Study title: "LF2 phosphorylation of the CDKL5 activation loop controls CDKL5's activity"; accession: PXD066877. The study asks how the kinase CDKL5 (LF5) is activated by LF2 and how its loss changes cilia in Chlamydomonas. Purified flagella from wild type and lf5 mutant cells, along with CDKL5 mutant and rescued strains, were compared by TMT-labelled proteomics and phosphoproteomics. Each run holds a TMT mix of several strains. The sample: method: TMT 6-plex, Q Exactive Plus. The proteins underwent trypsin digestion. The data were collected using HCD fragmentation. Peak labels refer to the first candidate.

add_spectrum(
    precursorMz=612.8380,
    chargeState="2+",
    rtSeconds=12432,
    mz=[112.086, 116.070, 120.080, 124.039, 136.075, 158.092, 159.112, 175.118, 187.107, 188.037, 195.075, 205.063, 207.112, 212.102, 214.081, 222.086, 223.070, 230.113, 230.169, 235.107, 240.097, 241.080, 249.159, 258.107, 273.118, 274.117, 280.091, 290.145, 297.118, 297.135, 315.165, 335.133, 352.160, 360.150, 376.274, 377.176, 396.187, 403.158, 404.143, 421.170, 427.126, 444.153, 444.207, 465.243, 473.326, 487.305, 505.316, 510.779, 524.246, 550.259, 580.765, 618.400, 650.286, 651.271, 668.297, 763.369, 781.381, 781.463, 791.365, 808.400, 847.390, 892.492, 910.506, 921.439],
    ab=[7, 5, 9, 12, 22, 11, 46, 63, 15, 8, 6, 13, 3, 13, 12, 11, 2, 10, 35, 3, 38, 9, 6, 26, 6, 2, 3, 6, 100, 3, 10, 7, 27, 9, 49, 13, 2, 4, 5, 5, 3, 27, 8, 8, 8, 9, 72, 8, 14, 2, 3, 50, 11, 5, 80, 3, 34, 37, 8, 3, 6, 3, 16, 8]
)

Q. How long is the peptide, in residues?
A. The peptide has 8 residues.

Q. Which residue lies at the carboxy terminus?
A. It is lysine (K).

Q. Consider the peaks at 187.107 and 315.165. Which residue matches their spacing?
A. The distance between the peaks is 128.058, which fits the residue mass of glutamine (Q), 128.059.

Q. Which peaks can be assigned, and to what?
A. 376.274 is y1 +K[TMT6plex], 505.316 is y2 +E, 618.400 is y3 +I, 781.463 is y4 +Y, 910.506 is y5 +E, 187.107 is b2 +SV, 315.165 is b3 +Q, 444.207 is b4 +E, 487.305 is y2-H2O, 892.492 is y5-H2O, 510.779 is y6-H2O++, 159.112 is a2, 403.158 is int(QEY-H2O), 421.170 is int(QEY), 136.075 is imm(Y), 230.169 is intact tag

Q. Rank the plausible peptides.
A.
  SVQEYIEK[TMT6plex] [high, 99%]

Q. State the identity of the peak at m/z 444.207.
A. m/z 444.207 is assigned as b4, that is, the first 4 residues (SVQE), charge 1+.

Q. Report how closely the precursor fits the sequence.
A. Error +1.1 ppm vs. calculated m/z 612.8373.

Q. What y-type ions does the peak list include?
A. y1, y2, y3, y4 and y5.